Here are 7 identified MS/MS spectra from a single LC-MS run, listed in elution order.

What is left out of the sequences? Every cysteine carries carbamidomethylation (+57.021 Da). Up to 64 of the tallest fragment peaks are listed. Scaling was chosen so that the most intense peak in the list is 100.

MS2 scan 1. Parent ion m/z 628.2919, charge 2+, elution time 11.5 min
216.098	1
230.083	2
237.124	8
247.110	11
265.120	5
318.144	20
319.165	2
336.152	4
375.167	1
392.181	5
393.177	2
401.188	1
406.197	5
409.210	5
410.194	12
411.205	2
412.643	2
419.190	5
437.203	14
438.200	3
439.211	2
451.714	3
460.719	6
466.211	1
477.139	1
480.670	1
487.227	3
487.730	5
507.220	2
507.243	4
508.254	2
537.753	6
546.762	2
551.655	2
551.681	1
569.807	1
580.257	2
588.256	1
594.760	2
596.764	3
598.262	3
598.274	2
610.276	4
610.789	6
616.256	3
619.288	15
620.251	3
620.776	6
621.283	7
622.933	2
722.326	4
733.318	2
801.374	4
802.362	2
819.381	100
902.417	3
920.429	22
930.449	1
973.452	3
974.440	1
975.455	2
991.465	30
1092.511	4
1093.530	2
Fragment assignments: 319.165 -> y3, 406.197 -> y4, 507.243 -> y5, 621.283 -> y6, 722.326 -> y7, 819.381 -> y8, 410.194 -> y8^2+, 920.429 -> y9, 460.719 -> y9^2+, 991.465 -> y10, 1092.511 -> y11, 546.762 -> y11^2+, 265.120 -> b2, 336.152 -> b3, 437.203 -> b4, 801.374 -> y8-H2O, 802.362 -> y8-NH3, 401.188 -> y8-H2O^2+, 902.417 -> y9-H2O, 451.714 -> y9-H2O^2+, 973.452 -> y10-H2O, 974.440 -> y10-NH3, 487.227 -> y10-H2O^2+, 487.730 -> y10-NH3^2+, 537.753 -> y11-H2O^2+, 247.110 -> b2-H2O, 318.144 -> b3-H2O, 419.190 -> b4-H2O, 237.124 -> a2, 409.210 -> a4, 619.288 -> precursor-H2O^2+, 216.098 -> int. TN, 616.256 -> int. PTNTSD
Candidate peptides:
1. YTATPTNTSDGK 0.99
PTMs: none | Calculated mass: 1254.5728 Da

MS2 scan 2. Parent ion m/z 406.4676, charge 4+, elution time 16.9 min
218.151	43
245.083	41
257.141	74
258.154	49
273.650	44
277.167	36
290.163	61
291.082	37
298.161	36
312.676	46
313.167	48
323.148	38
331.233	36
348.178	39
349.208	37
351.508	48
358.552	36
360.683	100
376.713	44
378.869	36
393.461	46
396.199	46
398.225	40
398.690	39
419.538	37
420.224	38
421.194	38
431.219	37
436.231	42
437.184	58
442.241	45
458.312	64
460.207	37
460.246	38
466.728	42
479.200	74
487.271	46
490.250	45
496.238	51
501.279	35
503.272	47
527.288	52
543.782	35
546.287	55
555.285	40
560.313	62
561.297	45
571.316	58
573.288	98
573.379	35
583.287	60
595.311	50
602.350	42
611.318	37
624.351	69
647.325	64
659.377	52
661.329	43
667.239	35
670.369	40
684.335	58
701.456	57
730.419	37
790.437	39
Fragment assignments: 218.151 -> y2, 331.233 -> y3, 790.437 -> y7, 436.231 -> b4, 573.288 -> b5, 360.683 -> b6^2+, 290.163 -> b3-H2O, 555.285 -> b5-H2O
Candidate peptides:
1. HLGQHFLKDESIAK 0.90
PTMs: none | Calculated mass: 1621.8576 Da

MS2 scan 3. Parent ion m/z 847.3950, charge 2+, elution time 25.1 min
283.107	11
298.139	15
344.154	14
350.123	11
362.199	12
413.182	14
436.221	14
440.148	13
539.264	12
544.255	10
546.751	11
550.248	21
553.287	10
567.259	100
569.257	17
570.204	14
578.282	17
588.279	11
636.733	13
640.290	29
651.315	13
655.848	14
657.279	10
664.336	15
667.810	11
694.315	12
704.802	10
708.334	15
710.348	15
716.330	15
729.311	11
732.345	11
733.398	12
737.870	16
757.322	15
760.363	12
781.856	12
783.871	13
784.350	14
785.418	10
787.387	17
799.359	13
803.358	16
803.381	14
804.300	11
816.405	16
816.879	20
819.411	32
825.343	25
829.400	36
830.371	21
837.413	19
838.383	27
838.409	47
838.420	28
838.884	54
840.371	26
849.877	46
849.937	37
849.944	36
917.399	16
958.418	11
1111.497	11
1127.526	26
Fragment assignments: 362.199 -> y3, 640.290 -> y5, 803.358 -> y6, 917.399 -> y7, 1127.526 -> y9, 567.259 -> b5, 760.363 -> b7-NH3, 539.264 -> a5, 838.383 -> precursor-H2O^2+, 838.884 -> precursor-NH3^2+, 651.315 -> int. PLNYY
Candidate peptides:
1. KSMGYPLNYYDNTK 0.90
PTMs: none | Calculated mass: 1692.7818 Da

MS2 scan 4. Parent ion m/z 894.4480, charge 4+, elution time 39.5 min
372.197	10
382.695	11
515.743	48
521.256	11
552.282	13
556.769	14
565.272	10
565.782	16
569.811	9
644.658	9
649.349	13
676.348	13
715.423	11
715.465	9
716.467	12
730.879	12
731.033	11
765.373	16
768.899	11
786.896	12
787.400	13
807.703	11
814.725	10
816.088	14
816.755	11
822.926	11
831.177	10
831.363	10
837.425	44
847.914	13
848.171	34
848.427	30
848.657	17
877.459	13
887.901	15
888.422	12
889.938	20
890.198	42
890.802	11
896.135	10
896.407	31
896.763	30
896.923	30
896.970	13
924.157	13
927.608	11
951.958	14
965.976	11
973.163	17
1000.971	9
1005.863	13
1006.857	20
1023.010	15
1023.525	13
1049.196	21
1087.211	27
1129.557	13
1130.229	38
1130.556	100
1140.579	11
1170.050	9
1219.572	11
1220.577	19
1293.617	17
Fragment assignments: 521.256 -> y5, 649.349 -> y6, 382.695 -> y7^2+, 877.459 -> y8, 768.899 -> y14^2+, 837.425 -> y15^2+, 965.976 -> y17^2+, 731.033 -> y19^3+, 816.088 -> y22^3+, 1005.863 -> y27^3+, 1087.211 -> y29^3+, 1130.229 -> y30^3+, 515.743 -> b9^2+, 1129.557 -> b10, 565.272 -> b10^2+, 822.926 -> b15^2+, 1170.050 -> b21^2+, 1219.572 -> b22^2+, 1130.556 -> y20-H2O^2+, 556.769 -> b10-NH3^2+, 889.938 -> precursor-H2O^4+, 890.198 -> precursor-NH3^4+, 372.197 -> int. TNR
Candidate peptides:
1. SVEDEVTNRVPASFLQEHDNAVFILDKEASSK 0.90
PTMs: none | Calculated mass: 3573.7587 Da

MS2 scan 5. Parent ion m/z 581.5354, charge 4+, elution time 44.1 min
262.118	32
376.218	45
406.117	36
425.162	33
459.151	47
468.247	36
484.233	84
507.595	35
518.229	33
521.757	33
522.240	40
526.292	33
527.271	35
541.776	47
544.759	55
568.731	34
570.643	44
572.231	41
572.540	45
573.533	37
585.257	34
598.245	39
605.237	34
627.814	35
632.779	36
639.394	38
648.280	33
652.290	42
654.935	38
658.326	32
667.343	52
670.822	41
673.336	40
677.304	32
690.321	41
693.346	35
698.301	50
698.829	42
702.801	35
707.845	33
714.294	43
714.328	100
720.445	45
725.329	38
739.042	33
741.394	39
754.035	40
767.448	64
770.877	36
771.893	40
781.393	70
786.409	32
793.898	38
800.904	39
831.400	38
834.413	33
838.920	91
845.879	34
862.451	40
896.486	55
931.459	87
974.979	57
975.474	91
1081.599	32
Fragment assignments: 526.292 -> y4, 639.394 -> y5, 767.448 -> y6, 896.486 -> y7, 931.459 -> y15^2+, 974.979 -> y16^2+, 714.328 -> b12^2+, 658.326 -> y11-NH3^2+, 771.893 -> y13-H2O^2+, 975.474 -> y16^2+ 13C
Candidate peptides:
1. LNFSWDEVHDIAEQLEHIK 0.90
PTMs: none | Calculated mass: 2322.1281 Da

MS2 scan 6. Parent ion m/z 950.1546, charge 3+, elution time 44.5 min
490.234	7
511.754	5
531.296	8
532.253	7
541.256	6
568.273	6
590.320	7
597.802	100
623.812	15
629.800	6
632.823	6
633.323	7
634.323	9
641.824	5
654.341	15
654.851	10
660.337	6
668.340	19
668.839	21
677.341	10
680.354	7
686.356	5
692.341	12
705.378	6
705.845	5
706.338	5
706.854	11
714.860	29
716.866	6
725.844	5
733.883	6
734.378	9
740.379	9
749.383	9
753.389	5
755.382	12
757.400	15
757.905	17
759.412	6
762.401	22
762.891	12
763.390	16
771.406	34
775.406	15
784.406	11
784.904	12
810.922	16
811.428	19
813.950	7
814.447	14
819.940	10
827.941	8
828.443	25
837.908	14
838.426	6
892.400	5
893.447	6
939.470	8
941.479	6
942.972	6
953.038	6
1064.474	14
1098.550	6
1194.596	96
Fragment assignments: 705.378 -> y7, 939.470 -> y9, 1194.596 -> y12, 597.802 -> y12^2+, 654.341 -> y13^2+, 749.383 -> b7, 629.800 -> b11^2+, 686.356 -> b12^2+, 714.860 -> b13^2+, 771.406 -> b14^2+, 827.941 -> b15^2+, 677.341 -> b12-H2O^2+, 705.845 -> b13-H2O^2+, 706.338 -> b13-NH3^2+, 762.401 -> b14-H2O^2+, 762.891 -> b14-NH3^2+, 763.390 -> b14-NH3^2+ 13C
Candidate peptides:
1. FKTPTSSFTNFLGLIPSAYASSLDGVK 0.90
PTMs: none | Calculated mass: 2847.4695 Da

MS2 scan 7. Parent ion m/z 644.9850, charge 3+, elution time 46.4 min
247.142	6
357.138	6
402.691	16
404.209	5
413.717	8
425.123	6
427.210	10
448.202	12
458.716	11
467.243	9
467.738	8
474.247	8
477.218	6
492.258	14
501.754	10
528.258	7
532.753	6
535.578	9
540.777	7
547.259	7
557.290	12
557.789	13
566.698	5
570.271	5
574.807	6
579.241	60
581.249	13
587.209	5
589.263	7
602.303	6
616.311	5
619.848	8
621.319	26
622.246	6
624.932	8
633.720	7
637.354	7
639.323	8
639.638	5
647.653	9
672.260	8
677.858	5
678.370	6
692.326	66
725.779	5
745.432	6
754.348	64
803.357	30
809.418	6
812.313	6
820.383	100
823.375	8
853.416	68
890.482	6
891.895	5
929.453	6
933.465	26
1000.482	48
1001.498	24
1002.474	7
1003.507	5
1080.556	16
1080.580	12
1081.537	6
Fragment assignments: 448.202 -> y4, 579.241 -> y5, 692.326 -> y6, 820.383 -> y7, 933.465 -> y8, 467.243 -> y8^2+, 540.777 -> y9^2+, 492.258 -> b5, 639.323 -> b6, 754.348 -> b7, 853.416 -> b8, 427.210 -> b8^2+, 1000.482 -> b9, 557.290 -> b10^2+, 621.319 -> b11^2+, 677.858 -> b12^2+, 803.357 -> y7-NH3, 474.247 -> b5-H2O, 247.142 -> int. VF, 557.789 -> b10^2+ 13C
Candidate peptides:
1. AHPSVFDVFLQIMDEGK 0.99
PTMs: none | Calculated mass: 1931.9451 Da

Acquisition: The sample was prepared from Flavobacterium sp. F52. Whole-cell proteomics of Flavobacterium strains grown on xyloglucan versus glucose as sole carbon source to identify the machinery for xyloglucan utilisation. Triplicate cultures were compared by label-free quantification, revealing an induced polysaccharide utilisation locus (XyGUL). Cultures harvested at mid-late growth, lysed by boiling in LDS buffer, single SDS-PAGE gel band excised, reduced/alkylated, trypsin digested; nanoLC-ESI-MS/MS on Orbitrap Fusion, 60 min gradient, 25 cm column; MaxQuant LFQ. Proteolysis: trypsin. Mass spectrometer: Orbitrap Fusion.